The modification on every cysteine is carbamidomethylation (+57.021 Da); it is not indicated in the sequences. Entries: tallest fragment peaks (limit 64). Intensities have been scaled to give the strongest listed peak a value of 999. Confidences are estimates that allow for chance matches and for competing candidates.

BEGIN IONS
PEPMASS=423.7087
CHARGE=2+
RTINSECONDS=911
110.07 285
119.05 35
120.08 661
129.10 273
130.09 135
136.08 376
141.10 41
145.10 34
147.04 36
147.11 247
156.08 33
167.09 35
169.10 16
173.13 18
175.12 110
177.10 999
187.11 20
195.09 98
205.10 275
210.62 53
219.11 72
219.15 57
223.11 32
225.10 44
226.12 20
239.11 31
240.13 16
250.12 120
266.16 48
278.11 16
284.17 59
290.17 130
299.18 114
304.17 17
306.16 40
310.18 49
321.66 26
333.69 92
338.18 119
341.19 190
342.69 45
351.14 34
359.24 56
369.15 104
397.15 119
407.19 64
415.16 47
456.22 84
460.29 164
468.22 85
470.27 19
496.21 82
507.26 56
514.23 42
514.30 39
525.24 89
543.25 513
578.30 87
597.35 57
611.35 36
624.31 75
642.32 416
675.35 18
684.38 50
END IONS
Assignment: GFVSDGHK, probability 0.99
Mods: none | Formula: C37H55N11O12 | Explained intensity: 63% | Bonds covered: 6 of 7 | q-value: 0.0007 | Neutral mass: 845.403 Da | Residues whose order the peaks leave open: G1-F2
Ions assigned: 147.11 y1, 284.17 y2, 341.19 y3, 456.22 y4, 543.25 y5, 642.32 y6, 321.66 y6^2+, 205.10 b2, 304.17 b3, 129.10 y1-H2O, 130.09 y1-NH3, 266.16 y2-H2O, 525.24 y5-H2O, 624.31 y6-H2O, 177.10 a2, 167.09 int(GH-CO), 169.10 int(VS-H2O), 187.11 int(VS), 195.09 int(GH), 397.15 int(SDGH), 110.07 Imm-H, 120.08 Imm-F

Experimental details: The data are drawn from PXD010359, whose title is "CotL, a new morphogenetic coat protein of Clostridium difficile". Organism: Clostridioides difficile 630. Experimental condition: strain: 630; material: spores; extract: total spore proteins, urea 8 M. The digest was prepared with trypsin. Run on Q Exactive HF, fragmented with HCD.